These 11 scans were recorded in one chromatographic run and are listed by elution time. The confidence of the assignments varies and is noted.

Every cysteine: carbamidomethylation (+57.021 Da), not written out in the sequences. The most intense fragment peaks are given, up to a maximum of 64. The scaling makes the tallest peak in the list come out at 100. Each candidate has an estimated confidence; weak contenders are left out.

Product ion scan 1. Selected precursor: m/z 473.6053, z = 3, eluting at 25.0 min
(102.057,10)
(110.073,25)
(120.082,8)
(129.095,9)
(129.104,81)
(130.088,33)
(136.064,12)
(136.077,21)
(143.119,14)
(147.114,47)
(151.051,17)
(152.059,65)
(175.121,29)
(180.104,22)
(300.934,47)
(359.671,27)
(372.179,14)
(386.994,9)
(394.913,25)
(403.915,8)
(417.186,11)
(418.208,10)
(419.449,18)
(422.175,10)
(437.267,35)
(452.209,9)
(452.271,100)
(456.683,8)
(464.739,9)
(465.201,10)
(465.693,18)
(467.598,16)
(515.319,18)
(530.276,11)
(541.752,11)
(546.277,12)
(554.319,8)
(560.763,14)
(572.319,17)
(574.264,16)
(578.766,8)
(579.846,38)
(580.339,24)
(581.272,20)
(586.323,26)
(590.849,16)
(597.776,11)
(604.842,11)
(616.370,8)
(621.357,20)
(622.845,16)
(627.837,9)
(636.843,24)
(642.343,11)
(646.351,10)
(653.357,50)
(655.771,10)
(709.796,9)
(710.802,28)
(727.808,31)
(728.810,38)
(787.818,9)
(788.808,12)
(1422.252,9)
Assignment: no confident match
Precursor neutral mass: 1417.794 Da

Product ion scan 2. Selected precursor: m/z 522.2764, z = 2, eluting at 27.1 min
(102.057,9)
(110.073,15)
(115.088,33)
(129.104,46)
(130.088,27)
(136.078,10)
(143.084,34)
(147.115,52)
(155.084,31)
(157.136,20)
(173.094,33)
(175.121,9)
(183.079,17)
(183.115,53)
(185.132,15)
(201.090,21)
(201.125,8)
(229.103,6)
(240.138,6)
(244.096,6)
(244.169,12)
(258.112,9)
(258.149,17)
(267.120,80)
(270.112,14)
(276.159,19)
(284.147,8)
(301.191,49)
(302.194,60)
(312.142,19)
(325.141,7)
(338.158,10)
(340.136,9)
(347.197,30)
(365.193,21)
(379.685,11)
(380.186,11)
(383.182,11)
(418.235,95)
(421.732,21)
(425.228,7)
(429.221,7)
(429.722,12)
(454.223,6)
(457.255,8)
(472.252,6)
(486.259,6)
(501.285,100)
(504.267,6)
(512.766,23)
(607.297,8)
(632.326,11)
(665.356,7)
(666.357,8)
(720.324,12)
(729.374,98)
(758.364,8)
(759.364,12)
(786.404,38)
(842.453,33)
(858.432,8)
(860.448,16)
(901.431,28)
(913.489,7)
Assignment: no reliable match
Precursor neutral mass: 1042.538 Da

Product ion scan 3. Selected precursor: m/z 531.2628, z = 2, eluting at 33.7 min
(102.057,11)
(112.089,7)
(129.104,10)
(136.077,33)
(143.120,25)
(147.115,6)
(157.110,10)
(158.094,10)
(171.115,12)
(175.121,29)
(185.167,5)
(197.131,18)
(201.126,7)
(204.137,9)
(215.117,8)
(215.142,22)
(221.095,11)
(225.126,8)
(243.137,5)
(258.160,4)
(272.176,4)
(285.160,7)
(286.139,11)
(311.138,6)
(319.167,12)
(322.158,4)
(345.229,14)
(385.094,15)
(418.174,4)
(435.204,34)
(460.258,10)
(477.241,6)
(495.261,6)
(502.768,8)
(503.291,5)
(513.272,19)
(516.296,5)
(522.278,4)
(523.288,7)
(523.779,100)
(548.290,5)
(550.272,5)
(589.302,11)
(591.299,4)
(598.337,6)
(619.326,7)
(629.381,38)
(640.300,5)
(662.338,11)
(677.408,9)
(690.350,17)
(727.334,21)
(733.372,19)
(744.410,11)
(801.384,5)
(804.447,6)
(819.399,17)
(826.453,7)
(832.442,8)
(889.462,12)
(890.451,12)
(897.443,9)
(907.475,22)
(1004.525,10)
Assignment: ELETEDGLR
ID confidence: fairly confident
Calculated monoisotopic mass: 1060.5037 Da; From protein: Regulatory protein RecX (recX, A0A7Z8D0J6); Residues: 63-71; Precursor neutral mass: 1060.511 Da
Ions assigned:
102.057,a1
112.089,Imm-R-NH3
157.110,y1-H2O
158.094,y1-NH3
175.121,y1
215.142,a2
225.126,b2-H2O
243.137,b2
345.229,y3
460.258,y4
589.302,y5
690.350,y6
801.384,y7-H2O
819.399,y7

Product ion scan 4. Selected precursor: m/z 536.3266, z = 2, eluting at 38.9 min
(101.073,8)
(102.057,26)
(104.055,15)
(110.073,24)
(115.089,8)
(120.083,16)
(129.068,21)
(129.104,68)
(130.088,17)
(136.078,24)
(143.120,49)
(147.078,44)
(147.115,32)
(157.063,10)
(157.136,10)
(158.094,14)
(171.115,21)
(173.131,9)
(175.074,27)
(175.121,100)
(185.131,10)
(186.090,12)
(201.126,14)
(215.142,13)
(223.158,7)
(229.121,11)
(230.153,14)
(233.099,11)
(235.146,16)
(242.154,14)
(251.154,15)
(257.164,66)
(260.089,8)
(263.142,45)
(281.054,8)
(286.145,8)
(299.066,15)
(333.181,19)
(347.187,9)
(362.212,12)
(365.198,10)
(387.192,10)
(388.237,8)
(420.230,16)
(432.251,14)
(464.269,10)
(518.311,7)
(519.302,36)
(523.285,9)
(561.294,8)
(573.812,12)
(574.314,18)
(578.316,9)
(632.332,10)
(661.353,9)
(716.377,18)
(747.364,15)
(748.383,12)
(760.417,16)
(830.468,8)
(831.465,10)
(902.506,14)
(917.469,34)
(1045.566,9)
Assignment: no reliable match
Precursor neutral mass: 1070.639 Da

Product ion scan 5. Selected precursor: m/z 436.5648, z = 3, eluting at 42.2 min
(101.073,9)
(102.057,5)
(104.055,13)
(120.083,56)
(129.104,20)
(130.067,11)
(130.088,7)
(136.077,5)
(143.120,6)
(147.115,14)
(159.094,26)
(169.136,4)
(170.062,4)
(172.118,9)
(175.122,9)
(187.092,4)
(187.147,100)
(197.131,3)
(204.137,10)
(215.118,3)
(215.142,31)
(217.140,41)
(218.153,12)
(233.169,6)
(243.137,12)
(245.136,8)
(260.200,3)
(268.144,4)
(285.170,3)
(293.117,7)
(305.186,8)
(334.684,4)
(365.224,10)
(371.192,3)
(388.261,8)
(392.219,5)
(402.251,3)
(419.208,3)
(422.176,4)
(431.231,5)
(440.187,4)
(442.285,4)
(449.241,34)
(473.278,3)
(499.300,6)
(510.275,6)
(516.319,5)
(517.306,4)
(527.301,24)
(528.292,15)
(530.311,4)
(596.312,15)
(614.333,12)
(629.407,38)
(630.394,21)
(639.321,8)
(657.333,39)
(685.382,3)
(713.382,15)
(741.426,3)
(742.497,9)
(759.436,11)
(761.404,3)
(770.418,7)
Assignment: not identified
Precursor neutral mass: 1306.673 Da

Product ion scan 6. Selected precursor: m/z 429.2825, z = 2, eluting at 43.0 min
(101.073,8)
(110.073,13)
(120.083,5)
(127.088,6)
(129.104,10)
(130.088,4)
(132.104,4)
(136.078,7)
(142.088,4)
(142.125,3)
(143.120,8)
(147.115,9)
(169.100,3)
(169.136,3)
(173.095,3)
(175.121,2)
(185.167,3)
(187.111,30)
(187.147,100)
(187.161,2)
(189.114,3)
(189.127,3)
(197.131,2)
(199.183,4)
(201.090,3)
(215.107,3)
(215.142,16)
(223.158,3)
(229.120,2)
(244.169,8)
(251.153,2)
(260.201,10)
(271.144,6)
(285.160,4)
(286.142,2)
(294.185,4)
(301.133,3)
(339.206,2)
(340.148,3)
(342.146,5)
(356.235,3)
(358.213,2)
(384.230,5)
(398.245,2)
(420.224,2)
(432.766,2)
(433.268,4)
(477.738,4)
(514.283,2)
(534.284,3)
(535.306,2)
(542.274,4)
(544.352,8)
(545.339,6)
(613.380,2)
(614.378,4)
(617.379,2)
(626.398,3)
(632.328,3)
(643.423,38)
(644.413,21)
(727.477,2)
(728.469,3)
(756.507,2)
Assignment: TIVNGIIK
ID confidence: fairly confident
Calculated monoisotopic mass: 856.5382 Da; From protein: histidine kinase (CKN69_08245, A0A2R7ZZ88); Residues: 194-201; Precursor neutral mass: 856.550 Da
Ions assigned:
129.104,y1-H2O
130.088,y1-NH3
147.115,y1
187.147,a2
197.131,b2-H2O
215.142,b2
260.201,y2
271.144,internal-VNG
285.160,internal-NGI
384.230,internal-IVNG
398.245,internal-NGII
544.352,y5
626.398,y6-NH3
643.423,y6
756.507,y7

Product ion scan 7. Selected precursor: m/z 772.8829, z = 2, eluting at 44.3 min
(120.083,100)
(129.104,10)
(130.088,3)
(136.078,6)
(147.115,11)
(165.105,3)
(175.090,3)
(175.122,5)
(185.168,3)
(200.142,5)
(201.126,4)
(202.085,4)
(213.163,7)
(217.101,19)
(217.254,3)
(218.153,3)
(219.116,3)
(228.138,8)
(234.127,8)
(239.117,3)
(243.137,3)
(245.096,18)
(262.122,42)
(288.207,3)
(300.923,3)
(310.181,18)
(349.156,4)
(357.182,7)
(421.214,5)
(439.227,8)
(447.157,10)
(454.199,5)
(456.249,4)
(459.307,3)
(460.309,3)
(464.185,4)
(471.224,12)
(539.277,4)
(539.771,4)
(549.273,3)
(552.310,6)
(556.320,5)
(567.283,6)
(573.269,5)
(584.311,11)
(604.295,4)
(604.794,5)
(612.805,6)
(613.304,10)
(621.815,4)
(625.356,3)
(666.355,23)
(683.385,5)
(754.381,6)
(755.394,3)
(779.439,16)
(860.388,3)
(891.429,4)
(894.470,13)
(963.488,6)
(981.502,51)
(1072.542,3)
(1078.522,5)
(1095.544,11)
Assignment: none found
Precursor neutral mass: 1543.751 Da

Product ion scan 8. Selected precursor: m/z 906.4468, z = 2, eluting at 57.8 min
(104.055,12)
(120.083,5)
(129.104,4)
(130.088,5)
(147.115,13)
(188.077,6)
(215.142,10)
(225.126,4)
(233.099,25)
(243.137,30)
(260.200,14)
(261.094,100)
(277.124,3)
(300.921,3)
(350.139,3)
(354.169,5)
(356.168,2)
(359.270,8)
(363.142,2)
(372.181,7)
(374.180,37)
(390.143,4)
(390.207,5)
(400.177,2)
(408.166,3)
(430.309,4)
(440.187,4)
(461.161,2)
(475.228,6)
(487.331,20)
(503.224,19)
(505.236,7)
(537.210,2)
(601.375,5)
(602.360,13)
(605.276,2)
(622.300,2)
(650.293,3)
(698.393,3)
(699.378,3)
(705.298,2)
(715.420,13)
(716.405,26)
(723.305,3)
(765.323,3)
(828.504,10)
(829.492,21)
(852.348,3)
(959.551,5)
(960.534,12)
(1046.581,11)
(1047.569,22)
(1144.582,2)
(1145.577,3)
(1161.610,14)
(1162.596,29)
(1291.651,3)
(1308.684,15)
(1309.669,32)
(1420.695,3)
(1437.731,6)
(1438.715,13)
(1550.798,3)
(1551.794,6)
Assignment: unknown
Precursor neutral mass: 1810.879 Da

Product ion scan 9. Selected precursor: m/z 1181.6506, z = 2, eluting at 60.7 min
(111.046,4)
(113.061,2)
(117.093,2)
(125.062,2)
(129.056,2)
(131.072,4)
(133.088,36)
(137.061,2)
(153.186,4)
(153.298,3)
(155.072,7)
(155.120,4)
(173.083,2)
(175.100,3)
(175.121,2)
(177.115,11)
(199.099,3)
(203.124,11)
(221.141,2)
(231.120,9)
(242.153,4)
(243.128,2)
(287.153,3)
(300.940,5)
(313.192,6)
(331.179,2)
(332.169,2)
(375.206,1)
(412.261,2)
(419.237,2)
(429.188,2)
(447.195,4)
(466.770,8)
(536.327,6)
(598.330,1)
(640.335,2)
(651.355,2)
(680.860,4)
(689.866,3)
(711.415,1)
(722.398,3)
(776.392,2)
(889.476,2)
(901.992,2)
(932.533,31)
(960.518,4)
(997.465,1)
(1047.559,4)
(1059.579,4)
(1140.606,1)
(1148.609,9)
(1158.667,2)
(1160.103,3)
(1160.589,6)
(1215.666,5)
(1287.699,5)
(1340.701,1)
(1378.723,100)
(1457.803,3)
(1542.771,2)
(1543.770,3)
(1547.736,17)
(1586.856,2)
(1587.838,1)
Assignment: no confident match
Precursor neutral mass: 2361.287 Da

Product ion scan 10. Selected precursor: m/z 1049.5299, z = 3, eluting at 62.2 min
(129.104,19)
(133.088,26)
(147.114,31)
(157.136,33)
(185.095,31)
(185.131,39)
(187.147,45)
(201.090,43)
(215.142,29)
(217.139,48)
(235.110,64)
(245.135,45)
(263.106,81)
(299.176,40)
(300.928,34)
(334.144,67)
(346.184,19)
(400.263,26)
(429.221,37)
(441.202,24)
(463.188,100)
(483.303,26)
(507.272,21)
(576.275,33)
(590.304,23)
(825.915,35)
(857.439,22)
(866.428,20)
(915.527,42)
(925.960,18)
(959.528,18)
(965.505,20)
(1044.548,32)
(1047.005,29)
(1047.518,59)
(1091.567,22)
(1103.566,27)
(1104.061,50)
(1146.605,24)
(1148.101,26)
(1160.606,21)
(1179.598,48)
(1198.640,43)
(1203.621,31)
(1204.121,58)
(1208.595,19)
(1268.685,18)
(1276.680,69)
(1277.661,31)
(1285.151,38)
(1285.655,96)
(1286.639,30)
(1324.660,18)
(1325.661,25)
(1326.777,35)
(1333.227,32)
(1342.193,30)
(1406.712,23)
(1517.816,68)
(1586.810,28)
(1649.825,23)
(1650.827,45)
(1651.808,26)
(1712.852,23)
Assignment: not identified
Precursor neutral mass: 3145.568 Da

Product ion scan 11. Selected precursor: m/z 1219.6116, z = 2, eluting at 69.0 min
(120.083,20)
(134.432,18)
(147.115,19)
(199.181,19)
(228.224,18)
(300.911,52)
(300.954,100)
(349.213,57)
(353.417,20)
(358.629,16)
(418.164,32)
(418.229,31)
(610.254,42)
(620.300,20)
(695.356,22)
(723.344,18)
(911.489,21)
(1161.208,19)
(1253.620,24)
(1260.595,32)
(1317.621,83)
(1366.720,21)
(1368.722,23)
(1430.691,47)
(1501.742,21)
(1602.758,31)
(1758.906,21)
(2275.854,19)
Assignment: AFFDEILTAIGSM[Oxidation]DNTSFITTK
ID confidence: fairly confident
Calculated monoisotopic mass: 2437.1723 Da; Precursor neutral mass: 2437.209 Da
Ions assigned:
120.083,Imm-F
147.115,y1
349.213,y3
418.164,internal-DNTS
610.254,b5
723.344,b6
911.489,y8
1253.620,y12-CH4SO
1260.595,y11
1317.621,y12
1430.691,y13
1501.742,y14
1602.758,y15

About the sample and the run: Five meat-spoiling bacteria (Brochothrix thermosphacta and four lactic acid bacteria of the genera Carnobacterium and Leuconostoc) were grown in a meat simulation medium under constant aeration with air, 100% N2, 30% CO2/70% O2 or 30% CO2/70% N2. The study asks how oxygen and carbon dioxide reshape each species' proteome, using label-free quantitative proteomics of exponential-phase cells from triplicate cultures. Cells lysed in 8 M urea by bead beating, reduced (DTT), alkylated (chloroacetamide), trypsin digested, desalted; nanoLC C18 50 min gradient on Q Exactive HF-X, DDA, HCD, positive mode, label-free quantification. Conditions of this sample: material: bacterial cells; medium: meat simulation medium; time: exponential growth phase. The protease here was trypsin. The fragmentation method was HCD, and the measurements were made on Q Exactive HF-X.